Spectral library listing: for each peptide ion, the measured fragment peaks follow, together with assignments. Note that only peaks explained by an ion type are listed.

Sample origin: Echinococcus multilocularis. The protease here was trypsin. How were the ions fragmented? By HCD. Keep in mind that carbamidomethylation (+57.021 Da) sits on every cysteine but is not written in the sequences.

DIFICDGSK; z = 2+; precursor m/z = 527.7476
826.375  0.21 y7
808.356  0.02 y7-18
679.308  0.17 y6
566.224  0.29 y5
549.201  0.02 y5-17
548.212  0.05 y5-18
421.192  0.02 internal-FIC
420.119  0.02 internal-CDGS
413.690  0.02 y7(2+)
406.195  0.08 y4
376.186  0.02 b3
333.086  0.03 internal-CDG
291.166  0.17 y3
276.066  0.04 internal-CD
261.159  0.04 internal-IF
234.145  0.02 y2
233.165  0.17 internal-IF-28
229.119  0.15 b2
201.123  1.00 a2
147.113  0.04 y1
133.043  0.03 C(cam) immonium
130.087  0.02 y1-17
129.102  0.04 y1-18
120.081  0.33 F immonium
88.040  0.03 a1
86.097  0.25 L/I immonium
84.081  0.02 K-17 immonium
Match probability: 99%

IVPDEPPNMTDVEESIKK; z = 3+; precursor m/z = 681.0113
1487.732  0.08 y13
1390.695  0.16 y12
1293.625  0.06 y11
1179.586  0.09 y10
1048.548  0.32 y9
947.504  0.35 y8
914.944  0.08 y16(2+)
832.474  0.21 y7
799.881  0.06 y14-18(2+)
744.377  1.00 y13(2+)
735.862  0.09 y13-17(2+)
735.368  0.07 y13-18(2+)
733.412  0.29 y6
695.844  0.11 y12(2+)
656.269  0.12 internal-PPNMTD
650.279  0.50 internal-PDEPPN
604.368  0.15 y5
536.232  0.07 internal-PDEPP
475.324  0.13 y4
439.183  0.19 internal-PDEP
416.741  0.06 y7(2+)
388.290  0.06 y3
342.129  0.34 internal-PDE
309.156  0.11 internal-PPN
275.208  0.18 y2
213.159  0.21 b2
185.165  0.81 a2
147.113  0.34 y1
Match probability: 99%

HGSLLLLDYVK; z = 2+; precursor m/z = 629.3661
1120.654  0.08 y10
1111.623  0.03 b10
1063.631  0.04 y9
1012.539  0.09 b9
994.525  0.03 b9-18
984.558  0.03 a9
863.533  0.03 y7
849.484  0.34 b8
831.478  0.05 b8-18
750.441  0.04 y6
734.446  0.06 b7
637.359  0.07 y5
621.371  0.31 b6
620.353  0.05 prec-18(2+)
593.382  0.03 a6
524.274  0.09 y4
508.289  0.19 b5
490.275  0.03 b5-18
480.292  0.05 y8-17(2+)
455.284  0.05 internal-LLLD
409.243  0.13 y3
395.203  0.10 b4
392.182  0.05 internal-LDY
377.192  0.04 b4-18
371.230  0.05 internal-GSLL
367.732  0.02 b7(2+)
367.208  0.05 y6-17(2+)
342.202  0.08 internal-LLD
314.208  0.05 internal-SLL
282.120  0.12 b3
279.098  0.04 internal-DY
264.108  0.04 b3-18
258.145  0.05 internal-GSL
246.181  0.14 y2
240.133  0.04 internal-GSL-18
229.118  0.10 internal-LD
227.175  0.05 internal-LL
201.124  0.16 internal-SL
199.180  0.06 internal-LL-28
195.088  0.41 b2
173.128  0.11 internal-SL-28
167.093  0.15 a2
147.113  0.46 y1
136.076  0.58 Y immonium
130.086  0.29 y1-17
129.102  0.39 y1-18
110.072  1.00 H immonium
Match probability: 99%